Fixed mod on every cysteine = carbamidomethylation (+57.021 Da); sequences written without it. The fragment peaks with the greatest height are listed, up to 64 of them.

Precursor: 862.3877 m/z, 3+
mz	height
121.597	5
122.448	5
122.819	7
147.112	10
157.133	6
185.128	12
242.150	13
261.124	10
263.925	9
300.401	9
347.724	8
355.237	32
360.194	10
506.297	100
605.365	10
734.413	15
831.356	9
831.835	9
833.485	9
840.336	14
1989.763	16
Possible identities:
#1 ALVFELCCNDEDGNDVEVPYVK (fairly high)
Mods: only the fixed ones; Elemental formula: C111H169N27O40S2; Error: -1.9 ppm; Share of listed intensity explained: 57%; Bonds covered: 6 of 21; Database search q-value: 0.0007; Order not fixed by the main ion series: A1-L2, V3-D15, P19-V21
Annotation: 147.112 = y1 +K; 506.297 = y4 +PYV; 605.365 = y5 +V; 734.413 = y6 +E; 833.485 = y7 +V; 185.128 = b2 +AL; 157.133 = a2; 261.124 = internal-PY; 360.194 = internal-VPY

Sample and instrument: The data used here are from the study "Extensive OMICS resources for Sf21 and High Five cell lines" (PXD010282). The study covers Spodoptera frugiperda and Trichoplusia ni. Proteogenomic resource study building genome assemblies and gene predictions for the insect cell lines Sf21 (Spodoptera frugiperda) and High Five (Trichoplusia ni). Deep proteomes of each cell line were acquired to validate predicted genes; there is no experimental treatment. The sample: strain: High Five; material: cells; extract: tryptic peptides, high pH reversed-phase prefractionated; method: MaxQuant Andromeda peak list, HCD FTMS. The proteins were cleaved with trypsin. The software merged each recognised isotope cluster into one peak at charge 1.